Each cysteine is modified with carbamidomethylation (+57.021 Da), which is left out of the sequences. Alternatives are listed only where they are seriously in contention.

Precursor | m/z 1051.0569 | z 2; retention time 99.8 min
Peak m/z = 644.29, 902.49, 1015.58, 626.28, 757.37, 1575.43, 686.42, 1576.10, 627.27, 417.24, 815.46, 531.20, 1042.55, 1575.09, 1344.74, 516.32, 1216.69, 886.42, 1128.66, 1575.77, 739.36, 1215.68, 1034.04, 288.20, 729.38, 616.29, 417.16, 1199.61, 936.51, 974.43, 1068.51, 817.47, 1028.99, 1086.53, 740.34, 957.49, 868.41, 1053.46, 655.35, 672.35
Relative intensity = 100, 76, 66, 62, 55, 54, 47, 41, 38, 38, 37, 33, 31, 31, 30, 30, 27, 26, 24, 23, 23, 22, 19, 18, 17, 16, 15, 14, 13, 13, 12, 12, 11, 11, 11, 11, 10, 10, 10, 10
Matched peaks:
y2	288.20
y3	417.24
y4	516.32
y6	686.42
y7	815.46
y8	902.49
y9	1015.58
y10	1128.66
y11	1215.68
y12	1344.74
b4	417.16
b5	531.20
b6	644.29
b7	757.37
b8	886.42
b10	1086.53
b11	1199.61
b6-H2O	626.28
b6-NH3	627.27
b7-H2O	739.36
b7-NH3	740.34
b8-H2O	868.41
b10-H2O	1068.51
a6	616.29
precursor-NH3^2	1042.55
y11+i	1216.69
Rank 1: ETGENIIESLLSEGLVELR
Posterior probability: 0.99
Modifications: none
Error: +2.0 ppm
Observed mass: 2100.099 Da

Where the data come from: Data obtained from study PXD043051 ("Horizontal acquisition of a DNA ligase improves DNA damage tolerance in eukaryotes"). The sample originates from Adineta vaga. Conditions of this sample: material: whole animal soluble protein extract. The peptides result from digestion with trypsin. MS used: timsTOF Pro.